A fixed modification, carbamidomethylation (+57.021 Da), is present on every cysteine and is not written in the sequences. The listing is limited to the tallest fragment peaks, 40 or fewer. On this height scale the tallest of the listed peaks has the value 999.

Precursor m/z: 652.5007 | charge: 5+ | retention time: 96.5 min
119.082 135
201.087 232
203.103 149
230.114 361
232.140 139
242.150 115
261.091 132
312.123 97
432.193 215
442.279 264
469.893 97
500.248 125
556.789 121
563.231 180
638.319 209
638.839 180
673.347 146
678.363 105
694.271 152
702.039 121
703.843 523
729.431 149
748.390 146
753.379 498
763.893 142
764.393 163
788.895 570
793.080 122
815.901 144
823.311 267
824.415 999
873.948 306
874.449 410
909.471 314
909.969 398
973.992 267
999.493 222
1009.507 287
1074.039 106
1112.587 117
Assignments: 232.140 y2 | 748.390 y6 | 999.493 y8 | 500.248 y8^2 | 1112.587 y9 | 556.789 y9^2 | 638.319 y10^2 | 703.843 y11^2 | 753.379 y12^2 | 788.895 y13^2 | 824.415 y14^2 | 873.948 y15^2 | 909.471 y16^2 | 973.992 y17^2 | 1009.507 y18^2 | 673.347 y18^3 | 1074.039 y19^2 | 230.114 b2 | 432.193 b4 | 563.231 b5 | 694.271 b6 | 823.311 b7 | 815.901 y14-NH3^2 | 201.087 int(EA) | 242.150 int(AVA) | 261.091 int(ME) | 874.449 y15^2 13C | 909.969 y16^2 13C
ID: TQMAMMEMGTEAEAVAAVMYLHNHELHGR 99%
Molecular formula: C136H216N40O43S5; Calculated mass: 3257.4549 Da; Cleavages seen: 19 of 28; From protein: RNA recognition motif-containing protein (TGME49_290660, S8F3H0); Organism: Toxoplasma gondii; Order not shown by the fragments: T1-Q2, M3-A4, M8-T10, H22-N23, H24-H27, G28-R29

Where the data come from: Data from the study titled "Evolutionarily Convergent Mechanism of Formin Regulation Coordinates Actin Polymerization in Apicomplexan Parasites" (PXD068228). Source organism: Toxoplasma gondii ME49. Sample details: strain: ME49; extract: in-gel tryptic digest. Proteolysis: trypsin. Data acquired on Orbitrap Eclipse.